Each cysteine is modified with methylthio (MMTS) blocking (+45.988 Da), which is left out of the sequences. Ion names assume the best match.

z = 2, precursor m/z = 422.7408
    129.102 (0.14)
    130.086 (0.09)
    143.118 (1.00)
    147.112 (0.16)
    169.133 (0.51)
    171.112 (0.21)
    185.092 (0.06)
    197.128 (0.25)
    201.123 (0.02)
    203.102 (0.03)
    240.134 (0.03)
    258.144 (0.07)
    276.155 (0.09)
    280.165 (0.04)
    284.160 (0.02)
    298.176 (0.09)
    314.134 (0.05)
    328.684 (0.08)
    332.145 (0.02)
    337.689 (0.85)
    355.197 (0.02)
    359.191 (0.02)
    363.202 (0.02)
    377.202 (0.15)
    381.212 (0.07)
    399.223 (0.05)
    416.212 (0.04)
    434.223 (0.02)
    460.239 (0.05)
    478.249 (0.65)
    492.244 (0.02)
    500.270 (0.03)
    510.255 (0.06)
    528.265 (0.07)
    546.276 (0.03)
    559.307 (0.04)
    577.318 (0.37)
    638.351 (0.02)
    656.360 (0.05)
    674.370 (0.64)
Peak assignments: 129.102 y1-H2O+, 130.086 y1-NH3+, 143.118 a2+, 147.112 y1+, 169.133 internal VP-CO, 171.112 b2+, 185.092 internal TT-H2O, 197.128 internal VP, 201.123 internal VT, 203.102 internal TT, 258.144 y2-H2O+, 276.155 y2+, 280.165 internal PVT-H2O, 298.176 internal PVT, 314.134 internal TTE-H2O, 328.684 y6-H2O++, 332.145 internal TTE, 337.689 y6++, 359.191 y3-H2O+, 377.202 y3+, 399.223 internal PVTT, 460.239 y4-H2O+, 478.249 y4+, 528.265 internal PVTTE, 559.307 y5-H2O+, 577.318 y5+, 656.360 y6-H2O+, 674.370 y6+
Call: AVPVTTEK - almost certain
Molecular formula: C37H65N9O13; Monoisotopic mass: 843.4702 Da; Share of listed intensity explained: 94%; Bond coverage: 6 of 7; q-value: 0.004; From protein: Uncharacterized protein (AXG93_1823s1020, A0A176VWK6); Species: Marchantia polymorpha; Termini: one end was not made by the enzyme

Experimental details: This sample is of Marchantia polymorpha origin. The peptides result from digestion with trypsin. The instrument was Orbitrap Exploris 480, and the fragmentation method was HCD.